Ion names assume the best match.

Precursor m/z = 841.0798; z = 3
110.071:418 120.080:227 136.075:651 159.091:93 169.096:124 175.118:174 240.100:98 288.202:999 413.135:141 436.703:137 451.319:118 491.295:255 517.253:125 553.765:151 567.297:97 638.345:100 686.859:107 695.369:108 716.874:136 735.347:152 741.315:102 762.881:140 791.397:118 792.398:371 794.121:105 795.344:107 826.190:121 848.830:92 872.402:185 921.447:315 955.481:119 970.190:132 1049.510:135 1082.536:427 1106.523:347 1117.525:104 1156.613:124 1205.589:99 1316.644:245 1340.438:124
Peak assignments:
* 175.118 = y_1 +R
* 288.202 = y_2 +L
* 735.347 = y_6
* 872.402 = y_7 +H
* 436.703 = y_7²⁺
* 1082.536 = y_9 +PL
* 1316.644 = y_11 +YA
* 491.295 = b_1 +(+304.21)-W
* 792.398 = b_3 +WD
* 921.447 = b_4 +E
* 1049.510 = b_5 +Q
* 1106.523 = b_6 +G
* 1205.589 = b_7 +V
* 1117.525 = b_16²⁺
* 169.096 = int. AP
* 110.071 = imm. H
* 136.075 = imm. Y
* 159.091 = imm. W
Best hit: (+304.21)-WWDEQGVYAPLHSMNDLR
Probability correct: 0.99
Modifications: a TMTpro tag on the N-terminus | Molecular formula: C108[13C]7H166N28[15N]2O32S | Error: -0.2 ppm | Backbone bonds with an ion: 11 of 17 | Protein match: Ubiquinone biosynthesis O-methyltransferase, mitochondrial (COQ3, Q9NZJ6) | Residues: 107-124 | Measured neutral mass: 2520.218 Da

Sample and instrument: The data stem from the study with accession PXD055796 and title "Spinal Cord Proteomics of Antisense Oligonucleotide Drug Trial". Organism of origin: Homo sapiens. Sample details: run type: fraction series; material: spinal cord tissue; extract: high-pH reversed-phase peptide fraction; fraction: 86. Protease for the digest: trypsin. Instrument and fragmentation method: Orbitrap Astral, HCD.